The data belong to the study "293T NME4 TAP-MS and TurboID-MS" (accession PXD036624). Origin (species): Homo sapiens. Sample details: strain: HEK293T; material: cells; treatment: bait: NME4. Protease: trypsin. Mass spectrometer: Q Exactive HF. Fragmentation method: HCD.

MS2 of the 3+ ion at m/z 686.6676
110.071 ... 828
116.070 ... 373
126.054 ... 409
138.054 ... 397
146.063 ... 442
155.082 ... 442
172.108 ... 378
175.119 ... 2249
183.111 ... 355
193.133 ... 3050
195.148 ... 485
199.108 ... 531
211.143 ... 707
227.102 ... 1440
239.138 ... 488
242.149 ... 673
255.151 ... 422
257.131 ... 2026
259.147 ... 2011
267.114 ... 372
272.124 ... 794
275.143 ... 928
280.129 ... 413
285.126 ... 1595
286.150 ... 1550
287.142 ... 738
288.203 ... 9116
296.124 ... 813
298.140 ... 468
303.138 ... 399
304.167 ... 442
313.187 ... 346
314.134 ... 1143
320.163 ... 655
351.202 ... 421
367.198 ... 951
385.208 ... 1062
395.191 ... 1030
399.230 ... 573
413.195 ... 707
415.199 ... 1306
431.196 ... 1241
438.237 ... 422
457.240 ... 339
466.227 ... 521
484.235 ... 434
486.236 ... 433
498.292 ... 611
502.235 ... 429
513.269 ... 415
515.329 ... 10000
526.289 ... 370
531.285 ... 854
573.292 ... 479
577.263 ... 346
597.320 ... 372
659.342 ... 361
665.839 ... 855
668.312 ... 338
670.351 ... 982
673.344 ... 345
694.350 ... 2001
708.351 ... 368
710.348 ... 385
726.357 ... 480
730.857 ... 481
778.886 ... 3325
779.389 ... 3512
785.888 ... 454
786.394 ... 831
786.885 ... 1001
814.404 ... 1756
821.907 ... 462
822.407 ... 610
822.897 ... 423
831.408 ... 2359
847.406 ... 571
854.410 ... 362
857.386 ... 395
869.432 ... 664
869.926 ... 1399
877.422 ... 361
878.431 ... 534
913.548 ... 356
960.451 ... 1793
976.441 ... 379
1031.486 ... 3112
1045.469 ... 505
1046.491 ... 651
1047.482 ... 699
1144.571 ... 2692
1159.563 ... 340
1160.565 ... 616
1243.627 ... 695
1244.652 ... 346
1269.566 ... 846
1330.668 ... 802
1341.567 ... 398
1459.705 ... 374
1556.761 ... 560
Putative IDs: {"(+42.01)-M(+15.99)LQAPESVLAEHYQDLR": "85%", "none of these": "15%"}
PTMs: acetylation on the N-terminus and oxidation on M1; Calculated mass: 2056.9888 Da; Backbone bonds with an ion: 14 of 16; Protein: Nucleoside diphosphate kinase, mitochondrial (NME4, O00746); Protein's organism: Homo sapiens
Identified fragments:
* 110.071 = imm(H)
* 175.119 = y1+
* 199.108 = int. PE-CO
* 227.102 = int. PE
* 239.138 = b2-CH4SO+
* 242.149 = int. LQ
* 275.143 = a2+
* 280.129 = int. APE-H2O
* 285.126 = b2-H2O+
* 288.203 = y2+
* 296.124 = int. PES-H2O
* 298.140 = int. APE
* 303.138 = b2+
* 313.187 = int. LQA
* 314.134 = int. PES
* 367.198 = b3-CH4SO+
* 431.196 = b3+
* 502.235 = b4+
* 531.285 = y4+
* 597.320 = int. PESVLA
* 665.839 = y11++
* 694.350 = y5+
* 778.886 = y13++
* 779.389 = y13++ iso1
* 814.404 = y14++
* 831.408 = y6+
* 869.432 = y15-H2O++
* 869.926 = y15-NH3++
* 878.431 = y15++
* 960.451 = y7+
* 1031.486 = y8+
* 1144.571 = y9+
* 1243.627 = y10+
* 1330.668 = y11+
* 1459.705 = y12+
* 1556.761 = y13+